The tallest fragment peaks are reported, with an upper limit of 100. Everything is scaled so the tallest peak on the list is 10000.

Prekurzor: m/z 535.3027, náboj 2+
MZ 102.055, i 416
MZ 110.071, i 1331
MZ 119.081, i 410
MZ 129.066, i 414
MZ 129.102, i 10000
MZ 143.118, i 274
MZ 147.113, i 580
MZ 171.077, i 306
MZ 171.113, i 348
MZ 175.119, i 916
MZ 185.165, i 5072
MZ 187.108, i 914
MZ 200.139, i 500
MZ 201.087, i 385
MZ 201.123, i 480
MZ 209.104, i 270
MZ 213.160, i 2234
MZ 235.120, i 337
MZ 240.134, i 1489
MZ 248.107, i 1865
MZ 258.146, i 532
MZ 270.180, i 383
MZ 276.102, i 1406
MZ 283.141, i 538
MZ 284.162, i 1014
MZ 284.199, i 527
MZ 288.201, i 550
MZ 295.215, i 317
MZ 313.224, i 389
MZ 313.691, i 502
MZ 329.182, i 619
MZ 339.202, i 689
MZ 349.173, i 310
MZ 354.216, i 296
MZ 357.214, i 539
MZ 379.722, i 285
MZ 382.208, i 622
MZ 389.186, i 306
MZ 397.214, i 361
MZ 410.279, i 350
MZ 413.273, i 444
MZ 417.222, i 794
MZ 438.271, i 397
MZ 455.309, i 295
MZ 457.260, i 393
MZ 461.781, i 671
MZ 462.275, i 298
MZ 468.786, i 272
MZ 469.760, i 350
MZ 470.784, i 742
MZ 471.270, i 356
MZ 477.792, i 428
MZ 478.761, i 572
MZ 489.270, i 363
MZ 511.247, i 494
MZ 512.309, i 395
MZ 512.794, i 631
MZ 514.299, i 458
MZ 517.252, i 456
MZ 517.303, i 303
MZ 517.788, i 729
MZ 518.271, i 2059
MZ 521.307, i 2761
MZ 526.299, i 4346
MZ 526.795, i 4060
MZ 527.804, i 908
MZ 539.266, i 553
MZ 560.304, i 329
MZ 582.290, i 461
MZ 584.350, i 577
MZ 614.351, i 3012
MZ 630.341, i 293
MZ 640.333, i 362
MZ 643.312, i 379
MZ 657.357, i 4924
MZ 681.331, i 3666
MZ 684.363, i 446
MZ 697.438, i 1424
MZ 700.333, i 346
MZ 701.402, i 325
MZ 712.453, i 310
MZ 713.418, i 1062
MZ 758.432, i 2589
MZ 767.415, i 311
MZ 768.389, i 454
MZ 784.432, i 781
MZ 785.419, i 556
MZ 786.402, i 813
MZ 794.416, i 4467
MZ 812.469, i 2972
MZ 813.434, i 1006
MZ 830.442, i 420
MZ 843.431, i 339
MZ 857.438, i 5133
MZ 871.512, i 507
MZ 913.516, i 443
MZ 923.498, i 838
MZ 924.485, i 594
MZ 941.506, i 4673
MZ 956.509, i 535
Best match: LVAEPANVEK
Posterior probability: 90%
Mods: none
Elemental formula: C47H80N12O16
Precursor error: +8.7 ppm
Matched intensity: 41%
Bonds covered: 7 of 9
Neutral mass: 1068.591 Da
What each peak is:
| m/z | ion |
|---|---|
| 102.055 | imm. E |
| 129.102 | y1-H2O |
| 147.113 | y1 |
| 185.165 | a2 |
| 213.160 | b2 |
| 258.146 | y2-H2O |
| 283.141 | int(PAN) |
| 284.199 | b3 |
| 329.182 | y6++ |
| 357.214 | y3-H2O |
| 382.208 | int(PANV) |
| 478.761 | y9++ |
| 489.270 | y4 |
| 526.299 | precursor-H2O++ |
| 526.795 | precursor-NH3++ |
| 560.304 | y5 |
| 640.333 | y6-NH3 |
| 657.357 | y6 |
| 768.389 | y7-H2O |
| 786.402 | y7 |
| 857.438 | y8 |
| 923.498 | b9 |
| 956.509 | y9 |
Looks chimeric with: AKLPGFRPGK [z=2] - b2 200.139, b3 313.224, b4 410.279, y7 758.432, y8 871.512

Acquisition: Sample origin: Akkermansia muciniphila ATCC BAA-835. Sample conditions: strain: MucT (ATCC BAA-835); material: cells; medium: basal medium; treatment: vehicle control; time: 12 h. Digested with trypsin. Spectra were acquired by HCD fragmentation; the instrument was Orbitrap Exploris 480.